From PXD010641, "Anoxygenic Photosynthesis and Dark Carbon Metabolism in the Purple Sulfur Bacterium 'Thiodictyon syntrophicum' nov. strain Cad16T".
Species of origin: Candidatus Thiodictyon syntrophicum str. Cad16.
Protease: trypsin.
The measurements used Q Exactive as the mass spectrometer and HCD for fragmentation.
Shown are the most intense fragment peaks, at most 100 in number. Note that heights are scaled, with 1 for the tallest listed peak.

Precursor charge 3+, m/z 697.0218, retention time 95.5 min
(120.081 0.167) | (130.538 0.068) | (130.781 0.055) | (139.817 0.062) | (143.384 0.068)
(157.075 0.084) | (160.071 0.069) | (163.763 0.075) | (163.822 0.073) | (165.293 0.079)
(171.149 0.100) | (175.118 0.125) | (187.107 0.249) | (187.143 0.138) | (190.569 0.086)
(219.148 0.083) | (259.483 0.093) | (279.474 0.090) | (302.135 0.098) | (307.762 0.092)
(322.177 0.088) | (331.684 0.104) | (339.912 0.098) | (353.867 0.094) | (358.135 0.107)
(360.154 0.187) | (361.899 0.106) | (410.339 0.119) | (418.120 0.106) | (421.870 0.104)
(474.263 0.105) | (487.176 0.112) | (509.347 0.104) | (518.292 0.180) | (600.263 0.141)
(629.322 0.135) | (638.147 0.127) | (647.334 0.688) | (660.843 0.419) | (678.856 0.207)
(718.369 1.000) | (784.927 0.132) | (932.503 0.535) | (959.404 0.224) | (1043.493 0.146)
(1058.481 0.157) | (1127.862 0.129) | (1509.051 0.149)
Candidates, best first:
1. LAGDDQPFDVVTLAETLER: good, 90%
Modifications: none
Chemical formula: C91H145N23O33
Precursor mass error: +2.9 ppm
Cleavages seen: 8 of 18
Protein: Replicative DNA helicase (THSYN_22865, A0A2K8UIC8)
Organism: Candidatus Thiodictyon
Observed mass: 2088.044 Da
Peak annotations: 175.12 (y1 +R), 518.29 (y4 +TLE), 647.33 (y5 +E), 718.37 (y6 +A), 932.50 (y8 +TL), 600.26 (b6), 959.40 (b9 +PFD), 1058.48 (b10 +V), 629.32 (y5-H2O), 302.14 (int. AET), 360.15 (int. PFD), 120.08 (imm. F)